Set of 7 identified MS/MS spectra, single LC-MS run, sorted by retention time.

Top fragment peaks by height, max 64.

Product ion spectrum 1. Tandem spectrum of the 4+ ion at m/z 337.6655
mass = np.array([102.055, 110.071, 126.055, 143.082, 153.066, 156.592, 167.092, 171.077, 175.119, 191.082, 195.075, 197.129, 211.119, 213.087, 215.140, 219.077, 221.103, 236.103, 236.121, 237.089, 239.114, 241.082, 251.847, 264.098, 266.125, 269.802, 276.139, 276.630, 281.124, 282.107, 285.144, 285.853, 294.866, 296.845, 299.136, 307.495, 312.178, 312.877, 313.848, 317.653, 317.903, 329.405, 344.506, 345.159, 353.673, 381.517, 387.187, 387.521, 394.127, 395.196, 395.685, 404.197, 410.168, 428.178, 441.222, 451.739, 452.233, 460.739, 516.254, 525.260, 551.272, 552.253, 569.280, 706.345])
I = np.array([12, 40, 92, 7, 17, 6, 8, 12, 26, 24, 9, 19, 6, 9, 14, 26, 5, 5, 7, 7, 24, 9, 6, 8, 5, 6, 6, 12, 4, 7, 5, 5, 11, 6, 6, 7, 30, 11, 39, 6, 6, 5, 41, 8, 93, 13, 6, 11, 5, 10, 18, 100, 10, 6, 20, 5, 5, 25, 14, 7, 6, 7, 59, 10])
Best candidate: [+42.0106]-QQELTHQEHR
Confidence: almost certain
Matched peaks:
- y1, 175.119
- y2, 312.178
- y2++, 156.592
- y3, 441.222
- y4, 569.280
- y4++, 285.144
- y5, 706.345
- y5++, 353.673
- y5+++, 236.121
- y6++, 404.197
- y6+++, 269.802
- y7++, 460.739
- y7+++, 307.495
- y8++, 525.260
- b1, 171.077
- b2, 299.136
- b3, 428.178
- y4-H2O, 551.272
- y4-NH3, 552.253
- y4-H2O++, 276.139
- y4-NH3++, 276.630
- y5-NH3++, 345.159
- y6-H2O++, 395.196
- y6-NH3++, 395.685
- y7-H2O++, 451.739
- y8-H2O++, 516.254
- b2-H2O, 281.124
- b2-NH3, 282.107
- b3-H2O, 410.168
- a1, 143.082
- LT-H2O internal, 197.129
- TH-CO internal, 211.119
- LT internal, 215.140
- TH-H2O internal, 221.103
- TH internal, 239.114
- HQ internal, 266.125
- immonium E, 102.055
- immonium H, 110.071

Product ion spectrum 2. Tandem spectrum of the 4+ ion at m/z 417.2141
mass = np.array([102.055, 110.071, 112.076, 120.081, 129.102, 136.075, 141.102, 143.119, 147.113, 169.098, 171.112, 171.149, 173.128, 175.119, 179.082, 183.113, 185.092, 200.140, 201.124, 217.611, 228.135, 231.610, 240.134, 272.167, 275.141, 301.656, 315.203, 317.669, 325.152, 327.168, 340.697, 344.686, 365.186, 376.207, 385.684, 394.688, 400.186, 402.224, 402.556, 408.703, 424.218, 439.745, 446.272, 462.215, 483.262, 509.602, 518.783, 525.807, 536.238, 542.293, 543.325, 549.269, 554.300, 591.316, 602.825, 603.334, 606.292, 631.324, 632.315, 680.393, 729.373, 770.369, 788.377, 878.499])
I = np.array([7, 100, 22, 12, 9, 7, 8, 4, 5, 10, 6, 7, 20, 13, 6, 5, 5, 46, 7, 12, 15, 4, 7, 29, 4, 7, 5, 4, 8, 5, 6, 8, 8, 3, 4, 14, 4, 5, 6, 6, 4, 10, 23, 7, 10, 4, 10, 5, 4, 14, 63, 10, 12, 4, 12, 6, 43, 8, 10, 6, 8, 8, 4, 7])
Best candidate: [+42.0106]-PGQHPAASPTHPSAIR
Confidence: highly likely
Matched peaks:
- y1, 175.119
- y4, 446.272
- y5, 543.325
- y5++, 272.167
- y6, 680.393
- y6++, 340.697
- y8, 878.499
- y8++, 439.745
- y9++, 483.262
- y10++, 518.783
- y11++, 554.300
- y12++, 602.825
- y12+++, 402.224
- y15+++, 509.602
- b3, 325.152
- b4, 462.215
- b4++, 231.610
- b8, 788.377
- b8++, 394.688
- b2-H2O, 179.082
- b8-H2O, 770.369
- b8-H2O++, 385.684
- a1, 112.076
- a2, 169.098
- SP internal, 185.092
- PAA internal, 240.134
- PAAS internal, 327.168
- PAASP internal, 424.218
- immonium H, 110.071
- y12+++ iso1, 402.556

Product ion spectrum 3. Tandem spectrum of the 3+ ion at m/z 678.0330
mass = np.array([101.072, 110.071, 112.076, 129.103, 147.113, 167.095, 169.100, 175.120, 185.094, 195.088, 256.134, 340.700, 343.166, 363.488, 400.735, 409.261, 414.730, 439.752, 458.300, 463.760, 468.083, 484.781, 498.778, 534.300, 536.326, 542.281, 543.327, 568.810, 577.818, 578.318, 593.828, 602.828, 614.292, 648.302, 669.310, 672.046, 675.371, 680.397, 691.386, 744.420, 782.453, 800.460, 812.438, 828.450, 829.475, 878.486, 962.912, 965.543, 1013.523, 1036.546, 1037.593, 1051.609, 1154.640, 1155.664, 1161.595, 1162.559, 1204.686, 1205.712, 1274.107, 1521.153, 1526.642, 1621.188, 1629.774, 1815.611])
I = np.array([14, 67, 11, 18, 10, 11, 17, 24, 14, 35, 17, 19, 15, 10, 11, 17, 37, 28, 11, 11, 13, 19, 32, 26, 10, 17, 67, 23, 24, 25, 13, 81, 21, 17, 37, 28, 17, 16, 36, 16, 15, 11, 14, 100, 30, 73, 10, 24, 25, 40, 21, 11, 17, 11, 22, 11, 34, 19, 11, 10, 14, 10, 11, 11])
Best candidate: [+42.0106]-PIRPGQHPAASPTHPSAIR
Confidence: almost certain
Matched peaks:
- y1, 175.120
- y5, 543.327
- y6, 680.397
- y6++, 340.700
- y8, 878.486
- y8++, 439.752
- y10, 1036.546
- y12++, 602.828
- y16++, 812.438
- b3, 409.261
- b6, 691.386
- b7, 828.450
- b7++, 414.730
- b9++, 498.778
- b10++, 534.300
- b11++, 577.818
- y12-H2O++, 593.828
- b11-H2O++, 568.810
- a1, 112.076
- a7, 800.460
- PA internal, 169.100
- SP internal, 185.094
- immonium Q, 101.072
- immonium H, 110.071
- b11++ iso1, 578.318

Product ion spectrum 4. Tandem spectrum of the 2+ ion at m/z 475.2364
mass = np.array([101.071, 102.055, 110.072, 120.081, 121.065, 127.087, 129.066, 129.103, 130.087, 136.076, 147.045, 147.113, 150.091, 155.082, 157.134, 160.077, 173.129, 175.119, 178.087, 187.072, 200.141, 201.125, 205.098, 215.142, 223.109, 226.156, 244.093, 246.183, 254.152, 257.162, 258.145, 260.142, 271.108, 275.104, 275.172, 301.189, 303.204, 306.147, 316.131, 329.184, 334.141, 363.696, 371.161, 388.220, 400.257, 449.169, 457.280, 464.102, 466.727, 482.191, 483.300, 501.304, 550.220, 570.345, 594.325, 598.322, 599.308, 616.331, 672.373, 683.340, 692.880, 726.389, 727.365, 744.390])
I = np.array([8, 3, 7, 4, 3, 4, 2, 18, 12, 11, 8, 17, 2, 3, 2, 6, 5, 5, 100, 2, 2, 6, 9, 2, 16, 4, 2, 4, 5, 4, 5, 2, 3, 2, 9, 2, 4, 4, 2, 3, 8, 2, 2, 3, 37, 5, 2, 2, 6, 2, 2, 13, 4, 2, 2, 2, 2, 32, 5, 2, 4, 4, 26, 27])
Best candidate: [+42.0106]-YQDTPGVK
Confidence: almost certain
Matched peaks:
- y1, 147.113
- y2, 246.183
- y3, 303.204
- y4, 400.257
- y5, 501.304
- y6, 616.331
- y7, 744.390
- b2, 334.141
- b3, 449.169
- b4, 550.220
- y1-H2O, 129.103
- y1-NH3, 130.087
- y5-H2O, 483.300
- y6-H2O, 598.322
- y6-NH3, 599.308
- y7-NH3, 727.365
- y7-H2O++, 363.696
- b2-H2O, 316.131
- a1, 178.087
- a2, 306.147
- precursor-NH3++, 466.727
- PG-CO internal, 127.087
- PG internal, 155.082
- QD internal, 244.093
- PGV internal, 254.152
- immonium Q, 101.071
- immonium Y, 136.076

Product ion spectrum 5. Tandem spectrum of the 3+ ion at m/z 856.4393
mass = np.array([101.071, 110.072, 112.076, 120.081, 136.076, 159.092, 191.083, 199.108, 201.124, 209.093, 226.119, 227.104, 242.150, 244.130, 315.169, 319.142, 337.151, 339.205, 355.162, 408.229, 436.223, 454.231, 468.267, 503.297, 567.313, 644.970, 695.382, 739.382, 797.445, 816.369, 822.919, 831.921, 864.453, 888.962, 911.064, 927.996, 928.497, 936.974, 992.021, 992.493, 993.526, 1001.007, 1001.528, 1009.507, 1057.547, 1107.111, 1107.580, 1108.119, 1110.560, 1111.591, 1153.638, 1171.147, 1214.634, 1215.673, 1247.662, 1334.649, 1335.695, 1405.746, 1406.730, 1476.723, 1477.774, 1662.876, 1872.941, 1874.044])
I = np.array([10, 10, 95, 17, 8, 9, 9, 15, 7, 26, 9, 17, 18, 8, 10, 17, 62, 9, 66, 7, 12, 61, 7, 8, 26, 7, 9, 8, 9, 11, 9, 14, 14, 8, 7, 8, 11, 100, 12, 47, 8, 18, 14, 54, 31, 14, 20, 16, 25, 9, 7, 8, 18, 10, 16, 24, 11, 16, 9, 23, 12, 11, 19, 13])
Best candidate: [+42.0106]-PSQVLQPLWAASHTPDFFGSALR
Confidence: almost certain
Matched peaks:
- y5, 503.297
- y9, 1009.507
- y10, 1110.560
- y12, 1334.649
- y14, 1476.723
- y17, 1872.941
- y17++, 936.974
- y18++, 1001.007
- y19++, 1057.547
- y22++, 1214.634
- b2, 227.104
- b3, 355.162
- b4, 454.231
- b5, 567.313
- b6, 695.382
- y9-NH3, 992.493
- b2-H2O, 209.093
- b3-H2O, 337.151
- b4-H2O, 436.223
- a1, 112.076
- a2, 199.108
- QP internal, 226.119
- LQ internal, 242.150
- SQV internal, 315.169
- LQP internal, 339.205
- immonium Q, 101.071
- immonium H, 110.072
- immonium F, 120.081
- immonium W, 159.092

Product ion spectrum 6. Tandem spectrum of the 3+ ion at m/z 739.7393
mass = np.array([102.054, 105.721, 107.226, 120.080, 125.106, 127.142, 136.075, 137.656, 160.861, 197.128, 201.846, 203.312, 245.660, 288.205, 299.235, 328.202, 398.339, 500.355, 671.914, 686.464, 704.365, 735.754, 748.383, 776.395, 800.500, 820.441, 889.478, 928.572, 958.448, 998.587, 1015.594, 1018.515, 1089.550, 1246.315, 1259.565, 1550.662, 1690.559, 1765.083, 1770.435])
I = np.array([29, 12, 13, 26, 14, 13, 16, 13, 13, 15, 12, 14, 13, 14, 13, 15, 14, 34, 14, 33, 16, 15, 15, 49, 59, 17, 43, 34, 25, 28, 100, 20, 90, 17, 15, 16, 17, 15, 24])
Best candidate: [+42.0106]-KFESEILEAISQNSVVIIR
Confidence: almost certain
Matched peaks:
- y2, 288.205
- y4, 500.355
- y6, 686.464
- y7, 800.500
- y8, 928.572
- y9, 1015.594
- b6, 776.395
- b7, 889.478
- b8, 1018.515
- b9, 1089.550
- y9-NH3, 998.587
- immonium E, 102.054
- immonium F, 120.080

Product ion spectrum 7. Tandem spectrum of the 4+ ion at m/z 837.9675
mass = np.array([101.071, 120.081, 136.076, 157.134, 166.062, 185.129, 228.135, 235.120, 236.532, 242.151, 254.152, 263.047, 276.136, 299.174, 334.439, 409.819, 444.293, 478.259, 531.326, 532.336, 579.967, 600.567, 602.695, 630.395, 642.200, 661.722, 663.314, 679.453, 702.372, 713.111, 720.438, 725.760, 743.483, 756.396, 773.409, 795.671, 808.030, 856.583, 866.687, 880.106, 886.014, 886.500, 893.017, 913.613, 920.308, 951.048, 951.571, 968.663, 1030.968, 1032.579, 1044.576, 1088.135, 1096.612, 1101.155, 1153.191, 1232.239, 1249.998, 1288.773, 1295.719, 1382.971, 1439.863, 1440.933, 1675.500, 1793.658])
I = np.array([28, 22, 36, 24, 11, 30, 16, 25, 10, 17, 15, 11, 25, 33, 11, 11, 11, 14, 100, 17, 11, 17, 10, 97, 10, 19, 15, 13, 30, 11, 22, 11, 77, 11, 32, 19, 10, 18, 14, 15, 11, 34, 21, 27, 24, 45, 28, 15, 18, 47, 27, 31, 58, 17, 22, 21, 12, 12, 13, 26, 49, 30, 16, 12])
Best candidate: ALNFQQAISALQYVQPHPLTSQGLLVSAVVR
Confidence: highly likely
Matched peaks:
- y4, 444.293
- y5, 531.326
- y6, 630.395
- y7, 743.483
- y14, 1439.863
- y14++, 720.438
- y18++, 951.048
- y19++, 1032.579
- y20++, 1096.612
- b2, 185.129
- b3, 299.174
- b7, 773.409
- y17-NH3++, 893.017
- a2, 157.134
- LN internal, 228.135
- PH internal, 235.120
- LQ internal, 242.151
- FQ internal, 276.136
- immonium Q, 101.071
- immonium F, 120.081
- immonium Y, 136.076

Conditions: Taxonomy: Homo sapiens. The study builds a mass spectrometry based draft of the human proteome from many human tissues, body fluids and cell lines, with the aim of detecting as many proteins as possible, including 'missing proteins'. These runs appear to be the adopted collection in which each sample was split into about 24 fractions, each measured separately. Proteolytic enzyme: trypsin. Frag. method: HCD.